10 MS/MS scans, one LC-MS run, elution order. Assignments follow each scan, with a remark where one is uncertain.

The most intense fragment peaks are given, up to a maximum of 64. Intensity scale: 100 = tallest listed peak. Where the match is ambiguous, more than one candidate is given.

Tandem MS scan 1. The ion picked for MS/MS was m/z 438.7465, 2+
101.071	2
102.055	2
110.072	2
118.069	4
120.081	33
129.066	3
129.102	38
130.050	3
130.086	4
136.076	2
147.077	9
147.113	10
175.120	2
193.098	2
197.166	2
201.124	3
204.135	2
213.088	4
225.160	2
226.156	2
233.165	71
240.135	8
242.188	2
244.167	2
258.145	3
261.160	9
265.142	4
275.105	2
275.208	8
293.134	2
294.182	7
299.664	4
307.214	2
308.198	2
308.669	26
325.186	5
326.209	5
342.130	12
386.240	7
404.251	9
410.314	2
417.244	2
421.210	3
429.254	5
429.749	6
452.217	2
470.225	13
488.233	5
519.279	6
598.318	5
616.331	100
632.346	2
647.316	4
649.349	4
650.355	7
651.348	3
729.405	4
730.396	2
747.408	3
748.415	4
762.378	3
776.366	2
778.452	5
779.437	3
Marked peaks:
mz,ion
147.113,y1
275.208,y2
404.251,y3
519.279,y4
616.331,y5
308.669,y5++
261.160,b2
129.102,y1-H2O
130.086,y1-NH3
386.240,y3-H2O
598.318,y5-H2O
299.664,y5-H2O++
233.165,a2
213.088,int. PD
240.135,int. EK-H2O
258.145,int. EK
342.130,int. PDE
470.225,int. PDEK
102.055,imm E
120.081,imm F
Match: FIPDEKK
Estimated probability: 0.98
Molecular formula: C41H65N9O12
Calculated mass: 875.4753 Da
Precursor mass error: +3.6 ppm
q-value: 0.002
Protein match: O-phosphoserine--tRNA(Cys) ligase (sepS, Q6LZE1)

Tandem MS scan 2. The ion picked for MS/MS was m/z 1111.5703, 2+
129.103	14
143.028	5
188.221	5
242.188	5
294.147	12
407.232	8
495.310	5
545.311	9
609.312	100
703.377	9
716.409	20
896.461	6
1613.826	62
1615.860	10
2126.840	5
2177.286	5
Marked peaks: no ion series assigned
Match: not identified

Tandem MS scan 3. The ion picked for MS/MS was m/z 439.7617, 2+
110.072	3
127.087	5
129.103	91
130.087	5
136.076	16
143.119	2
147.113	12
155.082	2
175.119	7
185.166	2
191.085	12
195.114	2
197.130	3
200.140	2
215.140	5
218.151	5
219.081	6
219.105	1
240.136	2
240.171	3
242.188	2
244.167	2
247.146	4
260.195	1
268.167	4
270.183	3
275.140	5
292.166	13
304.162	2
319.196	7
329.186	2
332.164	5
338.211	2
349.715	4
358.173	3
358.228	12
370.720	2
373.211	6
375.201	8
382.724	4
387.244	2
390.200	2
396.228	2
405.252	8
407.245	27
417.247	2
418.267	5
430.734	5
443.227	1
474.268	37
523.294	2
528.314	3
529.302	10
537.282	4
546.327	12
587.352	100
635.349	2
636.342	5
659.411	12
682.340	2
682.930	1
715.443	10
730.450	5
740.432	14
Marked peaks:
mz,ion
175.119,y1
304.162,y2
375.201,y3
474.268,y4
587.352,y5
715.443,y6
358.228,y6++
292.166,b2
405.252,b3
358.173,y3-NH3
349.715,y6-NH3++
275.140,b2-NH3
387.244,b3-H2O
242.188,int. KI
136.076,imm Y
Match: YKIVAER
Estimated probability: 0.98
Molecular formula: C40H67N11O11
Calculated mass: 877.5022 Da
Precursor mass error: +7.6 ppm
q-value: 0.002
Protein match: Phosphoribosylaminoimidazole-succinocarboxamide synthase (purC, Q6LZT3)

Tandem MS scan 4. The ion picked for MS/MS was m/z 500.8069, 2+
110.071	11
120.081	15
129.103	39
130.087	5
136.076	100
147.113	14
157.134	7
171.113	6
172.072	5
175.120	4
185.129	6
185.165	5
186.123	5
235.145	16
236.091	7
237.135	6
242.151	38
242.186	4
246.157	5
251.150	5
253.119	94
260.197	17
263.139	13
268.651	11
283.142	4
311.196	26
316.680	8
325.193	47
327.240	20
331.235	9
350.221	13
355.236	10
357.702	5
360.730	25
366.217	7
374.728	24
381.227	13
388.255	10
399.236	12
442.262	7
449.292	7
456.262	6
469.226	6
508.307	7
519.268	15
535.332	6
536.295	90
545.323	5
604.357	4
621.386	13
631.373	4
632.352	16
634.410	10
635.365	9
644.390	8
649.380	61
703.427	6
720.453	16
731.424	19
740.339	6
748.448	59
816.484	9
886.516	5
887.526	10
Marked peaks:
mz,ion
147.113,y1
260.197,y2
242.186,b2
442.262,b4
129.103,y1-H2O
130.087,y1-NH3
Match: KLAEEIGIK
Estimated probability: 0.30
Close rivals: LAEEIGIKK [0.25]; IAITDGGLIK [0.20]
More than one peptide fits the precursor and some of the fragments.

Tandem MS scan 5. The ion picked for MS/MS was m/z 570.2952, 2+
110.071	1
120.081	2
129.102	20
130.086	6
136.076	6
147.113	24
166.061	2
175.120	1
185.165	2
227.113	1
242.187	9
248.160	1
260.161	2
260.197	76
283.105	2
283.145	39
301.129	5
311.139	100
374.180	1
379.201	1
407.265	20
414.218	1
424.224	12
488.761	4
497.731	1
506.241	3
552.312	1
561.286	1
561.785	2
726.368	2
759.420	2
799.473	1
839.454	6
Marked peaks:
mz,ion
147.113,y1
248.160,y2
726.368,y6
839.454,y7
488.761,y8++
301.129,b2
414.218,b3
129.102,y1-H2O
130.086,y1-NH3
561.286,parent-H2O++
561.785,parent-NH3++
110.071,imm H
136.076,imm Y
Match: YHLSEVYTK
Estimated probability: 0.85
Molecular formula: C53H78N12O16
Calculated mass: 1138.5659 Da
Precursor mass error: +8.7 ppm
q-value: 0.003
Protein match: Conserved hypothetical archaeal protein (MMP0535, Q6LZT8)

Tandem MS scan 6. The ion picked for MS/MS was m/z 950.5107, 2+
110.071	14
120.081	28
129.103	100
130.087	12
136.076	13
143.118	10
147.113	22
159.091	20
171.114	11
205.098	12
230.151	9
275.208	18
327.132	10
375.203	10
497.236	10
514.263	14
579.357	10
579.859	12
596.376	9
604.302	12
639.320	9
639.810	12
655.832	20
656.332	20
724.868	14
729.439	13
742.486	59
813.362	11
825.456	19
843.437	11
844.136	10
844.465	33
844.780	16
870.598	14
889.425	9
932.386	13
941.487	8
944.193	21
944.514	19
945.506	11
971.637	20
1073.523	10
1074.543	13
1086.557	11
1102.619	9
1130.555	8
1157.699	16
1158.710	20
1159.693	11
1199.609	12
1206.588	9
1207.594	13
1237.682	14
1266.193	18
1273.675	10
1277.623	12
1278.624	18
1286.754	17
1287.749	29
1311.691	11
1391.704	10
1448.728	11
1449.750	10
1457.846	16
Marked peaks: no ion series assigned
Match: no confident match

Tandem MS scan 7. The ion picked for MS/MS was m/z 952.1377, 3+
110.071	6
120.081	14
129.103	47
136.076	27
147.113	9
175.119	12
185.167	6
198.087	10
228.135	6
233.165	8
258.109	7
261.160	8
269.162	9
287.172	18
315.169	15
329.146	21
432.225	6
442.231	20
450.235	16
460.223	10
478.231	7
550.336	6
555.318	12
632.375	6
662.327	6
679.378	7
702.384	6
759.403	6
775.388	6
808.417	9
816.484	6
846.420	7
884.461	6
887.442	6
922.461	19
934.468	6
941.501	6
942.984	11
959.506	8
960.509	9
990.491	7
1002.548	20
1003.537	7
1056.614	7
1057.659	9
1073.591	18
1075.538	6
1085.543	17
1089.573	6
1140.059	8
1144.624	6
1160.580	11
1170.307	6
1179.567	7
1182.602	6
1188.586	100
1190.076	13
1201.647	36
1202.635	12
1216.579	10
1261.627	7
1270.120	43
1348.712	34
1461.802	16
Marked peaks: no ion series assigned
Match: unknown

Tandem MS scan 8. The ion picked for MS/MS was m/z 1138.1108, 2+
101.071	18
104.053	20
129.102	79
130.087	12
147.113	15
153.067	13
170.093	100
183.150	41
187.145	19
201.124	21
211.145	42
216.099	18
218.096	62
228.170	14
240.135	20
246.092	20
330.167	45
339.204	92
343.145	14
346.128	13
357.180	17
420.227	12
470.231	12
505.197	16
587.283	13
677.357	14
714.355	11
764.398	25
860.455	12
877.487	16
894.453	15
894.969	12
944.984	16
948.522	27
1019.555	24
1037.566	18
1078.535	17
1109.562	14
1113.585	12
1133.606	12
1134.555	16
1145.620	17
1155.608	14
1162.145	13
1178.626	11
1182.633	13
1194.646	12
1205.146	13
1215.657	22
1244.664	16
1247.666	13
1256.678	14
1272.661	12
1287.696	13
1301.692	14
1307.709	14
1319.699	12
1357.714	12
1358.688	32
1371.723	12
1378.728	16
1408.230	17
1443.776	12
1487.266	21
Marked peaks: no ion series assigned
Match: not identified

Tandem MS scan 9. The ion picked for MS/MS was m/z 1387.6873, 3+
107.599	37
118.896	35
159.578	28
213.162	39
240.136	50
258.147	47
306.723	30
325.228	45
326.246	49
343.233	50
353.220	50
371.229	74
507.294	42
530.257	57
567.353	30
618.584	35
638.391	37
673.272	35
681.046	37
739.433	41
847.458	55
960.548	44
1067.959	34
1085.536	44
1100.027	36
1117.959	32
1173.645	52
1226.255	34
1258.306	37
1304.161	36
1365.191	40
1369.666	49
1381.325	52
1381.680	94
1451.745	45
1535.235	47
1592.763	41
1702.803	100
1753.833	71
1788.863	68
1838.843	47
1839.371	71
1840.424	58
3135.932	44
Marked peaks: no ion series assigned
Match: no confident match

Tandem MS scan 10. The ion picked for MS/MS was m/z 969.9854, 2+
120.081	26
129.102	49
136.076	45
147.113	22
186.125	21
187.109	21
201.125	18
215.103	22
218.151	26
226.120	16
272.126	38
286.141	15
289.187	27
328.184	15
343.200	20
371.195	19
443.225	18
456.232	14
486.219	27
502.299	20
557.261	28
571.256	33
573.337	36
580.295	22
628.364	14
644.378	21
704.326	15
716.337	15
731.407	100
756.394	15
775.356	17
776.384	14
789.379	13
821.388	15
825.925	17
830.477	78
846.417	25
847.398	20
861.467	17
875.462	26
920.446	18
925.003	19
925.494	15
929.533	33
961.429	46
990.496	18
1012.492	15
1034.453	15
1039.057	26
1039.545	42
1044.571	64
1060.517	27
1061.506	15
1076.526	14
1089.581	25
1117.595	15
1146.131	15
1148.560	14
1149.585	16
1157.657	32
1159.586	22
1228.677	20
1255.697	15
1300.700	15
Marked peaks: no ion series assigned
Match: not identified

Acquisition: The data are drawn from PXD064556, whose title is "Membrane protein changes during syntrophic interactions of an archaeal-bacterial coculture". Organisms in this study: Nitratidesulfovibrio vulgaris str. Hildenborough and Methanococcus maripaludis S2. Recorded for this sample: treatment: monoculture; material: whole cells; medium: CCMA medium, anaerobic, 37 °C; time: stationary phase. The proteins had been digested by trypsin. The fragmentation method was HCD, and the measurements were made on Orbitrap Exploris 480.